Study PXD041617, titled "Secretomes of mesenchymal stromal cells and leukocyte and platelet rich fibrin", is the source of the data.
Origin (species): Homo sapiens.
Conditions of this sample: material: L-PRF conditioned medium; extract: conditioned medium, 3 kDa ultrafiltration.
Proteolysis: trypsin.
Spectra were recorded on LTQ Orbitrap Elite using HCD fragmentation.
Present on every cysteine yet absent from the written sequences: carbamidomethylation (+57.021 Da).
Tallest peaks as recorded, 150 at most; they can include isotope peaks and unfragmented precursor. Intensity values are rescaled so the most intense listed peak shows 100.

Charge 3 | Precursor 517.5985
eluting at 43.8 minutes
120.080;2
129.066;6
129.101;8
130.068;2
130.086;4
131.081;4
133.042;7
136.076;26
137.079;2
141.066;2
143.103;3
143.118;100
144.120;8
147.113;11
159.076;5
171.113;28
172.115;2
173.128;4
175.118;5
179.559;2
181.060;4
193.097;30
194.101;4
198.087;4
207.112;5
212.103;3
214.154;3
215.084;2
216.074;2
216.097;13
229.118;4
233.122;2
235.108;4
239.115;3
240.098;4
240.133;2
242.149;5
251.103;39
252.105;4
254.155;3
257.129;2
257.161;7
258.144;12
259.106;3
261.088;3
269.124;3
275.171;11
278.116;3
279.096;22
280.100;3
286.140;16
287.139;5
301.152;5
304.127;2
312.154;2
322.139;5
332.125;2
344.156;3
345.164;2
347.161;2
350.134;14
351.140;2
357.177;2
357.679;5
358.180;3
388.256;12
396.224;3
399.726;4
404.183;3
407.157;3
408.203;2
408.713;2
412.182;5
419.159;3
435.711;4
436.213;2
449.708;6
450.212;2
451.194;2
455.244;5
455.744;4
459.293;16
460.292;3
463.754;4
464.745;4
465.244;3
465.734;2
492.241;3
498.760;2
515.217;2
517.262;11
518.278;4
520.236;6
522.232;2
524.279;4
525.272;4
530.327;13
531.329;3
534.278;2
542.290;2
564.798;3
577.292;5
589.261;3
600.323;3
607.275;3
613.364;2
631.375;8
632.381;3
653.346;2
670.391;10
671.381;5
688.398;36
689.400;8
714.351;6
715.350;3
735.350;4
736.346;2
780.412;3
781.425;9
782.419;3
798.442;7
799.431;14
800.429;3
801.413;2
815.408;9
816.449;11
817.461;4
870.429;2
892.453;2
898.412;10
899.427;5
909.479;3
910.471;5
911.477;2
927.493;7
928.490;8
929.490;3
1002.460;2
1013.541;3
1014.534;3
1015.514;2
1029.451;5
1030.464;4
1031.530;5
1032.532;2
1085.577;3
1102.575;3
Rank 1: GLDYASQQGTAALQK 99%
Mass error: +0.0 ppm | Share of listed intensity explained: 66% | Protein match: Bactericidal permeability-increasing protein (BPI, P17213) | Protein's organism: Homo sapiens
Assigned peaks: 147.113 (y_1), 275.171 (y_2), 388.256 (y_3), 459.293 (y_4), 530.327 (y_5), 631.375 (y_6), 688.398 (y_7), 816.449 (y_8), 1031.530 (y_10), 1102.575 (y_11), 171.113 (b_2), 286.140 (b_3), 520.236 (b_5), 607.275 (b_6), 129.101 (y_1-H2O), 130.086 (y_1-NH3), 257.161 (y_2-H2O), 613.364 (y_6-H2O), 670.391 (y_7-H2O), 671.381 (y_7-NH3), 798.442 (y_8-H2O), 799.431 (y_8-NH3), 399.726 (y_8-H2O 2+), 927.493 (y_9-NH3), 463.754 (y_9-H2O 2+), 1013.541 (y_10-H2O), 1014.534 (y_10-NH3), 1085.577 (y_11-NH3), 589.261 (b_6-H2O), 143.118 (a_2), 258.144 (a_3), 492.241 (a_5), 131.081 (int. AS-CO), 141.066 (int. AS-H2O), 159.076 (int. AS), 198.087 (int. SQ-H2O), 207.112 (int. YA-CO), 214.154 (int. LQ-CO), 216.097 (int. SQ), 229.118 (int. LD), 235.108 (int. YA), 242.149 (int. LQ), 251.103 (int. DY-CO), 279.096 (int. DY), 301.152 (int. GTAA), 304.127 (int. YAS-H2O), 322.139 (int. YAS), 344.156 (int. SQQ), 350.134 (int. DYA), 136.076 (immonium Y), 137.079 (immonium Y iso1), 144.120 (a_2 iso1), 172.115 (b_2 iso1), 252.105 (int. DY-CO iso1), 280.100 (int. DY iso1), 351.140 (int. DYA iso1), 460.292 (y_4 iso1), 531.329 (y_5 iso1), 632.381 (y_6 iso1), 689.400 (y_7 iso1), 800.429 (y_8-NH3 iso1), 928.490 (y_9-NH3 iso1), 929.490 (y_9-NH3 iso2), 1032.532 (y_10 iso1)